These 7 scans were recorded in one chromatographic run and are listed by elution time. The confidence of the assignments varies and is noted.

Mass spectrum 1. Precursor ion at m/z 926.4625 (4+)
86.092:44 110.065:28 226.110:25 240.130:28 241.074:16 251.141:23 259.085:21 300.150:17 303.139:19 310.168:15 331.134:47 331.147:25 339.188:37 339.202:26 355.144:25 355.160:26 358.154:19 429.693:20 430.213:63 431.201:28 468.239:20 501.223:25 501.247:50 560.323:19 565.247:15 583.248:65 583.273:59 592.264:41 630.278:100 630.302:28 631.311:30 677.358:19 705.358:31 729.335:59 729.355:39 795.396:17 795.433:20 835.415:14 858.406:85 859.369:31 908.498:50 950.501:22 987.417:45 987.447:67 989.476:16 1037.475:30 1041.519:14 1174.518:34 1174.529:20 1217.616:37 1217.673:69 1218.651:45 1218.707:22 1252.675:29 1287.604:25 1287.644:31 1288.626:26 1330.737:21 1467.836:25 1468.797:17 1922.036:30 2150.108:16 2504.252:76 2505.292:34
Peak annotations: 560.323: y4+, 950.501: y7+ +YVQ, 1217.673: y10+ +PGI, 1330.737: y11+ +L, 1467.836: y12+ +H, 1922.036: y16+, 2150.108: y18+ +LD, 2504.252: y22+, 331.147: b2+ +[Carbamidomethyl]-IC[Carbamidomethyl], 430.213: b3+ +V, 501.247: b4+ +A, 630.302: b5+ +E, 729.355: b6+ +V, 858.406: b7+ +E, 987.447: b8+ +E, 355.160: int(PAGE), 583.273: int(PAGELD), 705.358: int(PDEIHL)
Rank 1: [Carbamidomethyl]-IC[Carbamidomethyl]VAEVEEIVPAGELDPDEIHLPGIYVQHIYK
ID confidence: tentative
Also possible: none in contention

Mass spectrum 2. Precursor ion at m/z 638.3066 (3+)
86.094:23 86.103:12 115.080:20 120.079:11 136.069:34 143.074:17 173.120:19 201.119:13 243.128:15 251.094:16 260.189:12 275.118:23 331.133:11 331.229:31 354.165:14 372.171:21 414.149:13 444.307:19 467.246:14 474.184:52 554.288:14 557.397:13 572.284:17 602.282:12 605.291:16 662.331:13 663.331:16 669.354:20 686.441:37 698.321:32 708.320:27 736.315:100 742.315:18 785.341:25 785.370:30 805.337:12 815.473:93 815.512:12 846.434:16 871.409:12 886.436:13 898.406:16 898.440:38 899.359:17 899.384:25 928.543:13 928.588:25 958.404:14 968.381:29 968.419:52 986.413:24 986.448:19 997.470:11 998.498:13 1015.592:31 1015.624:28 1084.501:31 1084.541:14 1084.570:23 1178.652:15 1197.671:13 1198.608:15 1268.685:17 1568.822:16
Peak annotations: 698.321: y5+, 785.370: y6+ +S, 898.440: y7+ +I, 1084.541: y9+ +SV, 1268.685: y11+ +AL, 1568.822: y15+, 86.094: immonium L/I
Rank 1: AASDGATAALSVISYLEHH
ID confidence: tentative
Also possible: none in contention

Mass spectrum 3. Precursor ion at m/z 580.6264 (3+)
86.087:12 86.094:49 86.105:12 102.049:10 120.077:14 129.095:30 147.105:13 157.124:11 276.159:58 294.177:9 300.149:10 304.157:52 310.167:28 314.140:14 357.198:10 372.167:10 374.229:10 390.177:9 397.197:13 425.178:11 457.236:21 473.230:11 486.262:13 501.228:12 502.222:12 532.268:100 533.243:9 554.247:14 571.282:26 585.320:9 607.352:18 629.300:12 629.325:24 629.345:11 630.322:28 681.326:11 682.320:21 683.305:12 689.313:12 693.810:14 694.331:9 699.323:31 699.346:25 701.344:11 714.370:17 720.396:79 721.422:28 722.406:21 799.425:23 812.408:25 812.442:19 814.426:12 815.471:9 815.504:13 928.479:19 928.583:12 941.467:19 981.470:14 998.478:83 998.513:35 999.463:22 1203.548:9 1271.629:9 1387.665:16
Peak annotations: 457.236: y3+ +FYK, 571.282: y4+ +N, 699.346: y5+ +Q, 812.442: y6+ +I, 941.467: y7+ +E, 998.478: y8+ +G, 304.157: b2+ +[Carbamidomethyl]-VF, 532.268: b4+ +LD, 629.325: b5+ +P, 799.425: b7+ +LG, 928.479: b8+ +E, 554.247: y4-NH3+, 682.320: y5-NH3+, 981.470: y8-NH3+, 390.177: int(QNF), 425.178: int(NFY), 86.094: immonium L/I, 120.077: immonium F
Rank 1: [Carbamidomethyl]-VFLDPLGEIQNFYK
ID confidence: leaning
Also possible: none in contention

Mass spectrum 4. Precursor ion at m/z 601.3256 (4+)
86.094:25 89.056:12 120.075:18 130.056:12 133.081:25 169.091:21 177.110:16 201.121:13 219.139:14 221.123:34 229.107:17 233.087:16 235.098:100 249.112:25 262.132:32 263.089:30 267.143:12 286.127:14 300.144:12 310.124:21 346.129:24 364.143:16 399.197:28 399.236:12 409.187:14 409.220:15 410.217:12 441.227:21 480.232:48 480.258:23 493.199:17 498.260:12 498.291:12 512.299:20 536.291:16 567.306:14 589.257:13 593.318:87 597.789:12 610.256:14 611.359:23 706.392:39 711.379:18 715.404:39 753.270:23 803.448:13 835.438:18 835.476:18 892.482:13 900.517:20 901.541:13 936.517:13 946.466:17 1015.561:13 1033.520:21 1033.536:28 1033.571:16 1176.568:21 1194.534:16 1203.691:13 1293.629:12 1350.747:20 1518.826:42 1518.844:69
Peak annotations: 715.404: y6+, 900.517: y7+ +K[Carbamidomethyl], 1203.691: y10+ +FGV, 1350.747: y11+ +F, 1518.844: y13+ +PA, 803.448: y14++ +S, 706.392: y18+++, 498.291: b5+, 835.438: b15-H2O++, 86.094: immonium L/I
Rank 1: VADLVLWSPAFFGVK[Carbamidomethyl]PNMIIK
ID confidence: tentative
Also possible: none in contention

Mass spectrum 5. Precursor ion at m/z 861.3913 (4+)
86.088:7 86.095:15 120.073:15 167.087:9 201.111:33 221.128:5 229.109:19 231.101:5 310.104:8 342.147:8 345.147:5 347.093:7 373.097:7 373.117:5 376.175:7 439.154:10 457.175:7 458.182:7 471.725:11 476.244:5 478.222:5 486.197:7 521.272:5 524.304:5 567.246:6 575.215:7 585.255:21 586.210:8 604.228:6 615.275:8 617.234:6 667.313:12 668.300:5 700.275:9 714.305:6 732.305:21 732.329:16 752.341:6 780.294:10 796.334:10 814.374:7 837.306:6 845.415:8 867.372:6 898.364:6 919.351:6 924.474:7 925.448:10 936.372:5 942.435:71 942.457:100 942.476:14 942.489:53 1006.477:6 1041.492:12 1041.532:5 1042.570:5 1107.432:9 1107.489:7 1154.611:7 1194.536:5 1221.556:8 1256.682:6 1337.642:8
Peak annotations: 585.255: y4+, 732.329: y5+ +F, 845.415: y6+ +I, 942.476: y7+ +P, 1041.532: y8+ +V, 521.272: y8++, 1154.611: y9+ +L, 567.246: y4-H2O+, 925.448: y7-NH3+, 86.095: immonium L/I
Rank 1: DIFTNNDC[Carbamidomethyl]AIGNVHPC[Carbamidomethyl]DIMTLVPIFH[Carbamidomethyl]DEK
ID confidence: doubtful
Also possible: DIFTNNDC[Carbamidomethyl]AIGNVHPC[Carbamidomethyl]DIMTLVPIFHDE[Carbamidomethyl]K - doubtful; DIFTNNDC[Carbamidomethyl]AIGNVHPC[Carbamidomethyl]DIMTLVPIFHD[Carbamidomethyl]EK - doubtful
Localization is not certain.

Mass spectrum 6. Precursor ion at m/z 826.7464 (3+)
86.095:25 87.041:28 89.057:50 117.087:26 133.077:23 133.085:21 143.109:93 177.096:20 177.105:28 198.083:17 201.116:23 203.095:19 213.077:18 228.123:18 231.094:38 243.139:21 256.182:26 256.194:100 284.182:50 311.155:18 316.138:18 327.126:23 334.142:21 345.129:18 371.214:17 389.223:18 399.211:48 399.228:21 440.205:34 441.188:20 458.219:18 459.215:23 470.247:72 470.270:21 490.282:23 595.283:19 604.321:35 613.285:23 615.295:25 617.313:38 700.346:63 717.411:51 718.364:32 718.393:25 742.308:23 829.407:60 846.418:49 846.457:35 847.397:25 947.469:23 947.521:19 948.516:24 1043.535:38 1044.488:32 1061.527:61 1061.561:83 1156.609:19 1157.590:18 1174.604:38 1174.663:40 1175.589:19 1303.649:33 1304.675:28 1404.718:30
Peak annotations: 490.282: y4+, 604.321: y5+ +N, 717.411: y6+ +L, 846.457: y7+ +E, 947.521: y8+ +T, 1061.561: y9+ +N, 1303.649: y11+ +EL, 1404.718: y12+ +T, 399.228: b3+ +[Carbamidomethyl]-ILD, 470.270: b4+ +A, 718.364: b6+ +FT, 1175.589: b10+, 1043.535: y9-H2O+, 1156.609: y10-H2O+, 829.407: b7-H2O+, 1157.590: b10-H2O+, 334.142: int(DAF), 86.095: immonium L/I
Rank 1: [Carbamidomethyl]-ILDAFTELNTELNTELNTELK
ID confidence: tentative
Also possible: ILD[Carbamidomethyl]AFTELNTELNTELNTELK - doubtful
Localization is not certain.

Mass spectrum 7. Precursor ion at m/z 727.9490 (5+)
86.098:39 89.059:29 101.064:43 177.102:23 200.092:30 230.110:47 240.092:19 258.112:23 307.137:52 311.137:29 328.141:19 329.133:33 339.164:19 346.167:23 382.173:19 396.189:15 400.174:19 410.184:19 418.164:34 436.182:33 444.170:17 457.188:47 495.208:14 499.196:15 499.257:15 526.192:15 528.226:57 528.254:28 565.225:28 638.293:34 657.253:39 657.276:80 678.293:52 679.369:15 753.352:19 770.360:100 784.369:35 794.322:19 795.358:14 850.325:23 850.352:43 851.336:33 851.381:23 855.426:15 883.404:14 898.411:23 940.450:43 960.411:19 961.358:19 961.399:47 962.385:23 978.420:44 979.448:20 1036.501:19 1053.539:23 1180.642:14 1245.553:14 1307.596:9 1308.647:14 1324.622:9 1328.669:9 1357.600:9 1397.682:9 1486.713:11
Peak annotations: 307.137: y2+ +C[Carbamidomethyl]K, 436.182: y3+ +E, 565.225: y4+ +E, 850.352: y7+ +GDL, 978.420: y8+ +Q, 1245.553: y11+ +GPI, 1486.713: y13+ +IQ, 657.276: b6+, 770.360: b7+ +I, 940.450: b9+ +LG, 1053.539: b10+ +L, 418.164: y3-H2O+, 960.411: y8-H2O+, 961.399: y8-NH3+, 240.092: b2-H2O+, 311.137: b3-H2O+, 230.110: a2+, 86.098: immonium L/I
Rank 1: [Carbamidomethyl]-AEAQAEILGLAQQVANNFHSIQGPIQGDLEEC[Carbamidomethyl]K
ID confidence: doubtful
Also possible: AE[Carbamidomethyl]AQAEILGLAQQVANNFHSIQGPIQGDLEEC[Carbamidomethyl]K - doubtful; AEAQAE[Carbamidomethyl]ILGLAQQVANNFHSIQGPIQGDLEEC[Carbamidomethyl]K - doubtful
Localization is not certain.

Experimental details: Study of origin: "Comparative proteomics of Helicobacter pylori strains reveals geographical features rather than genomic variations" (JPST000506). Recorded for this sample: organism: Helicobacter pylori. The protease used was trypsin.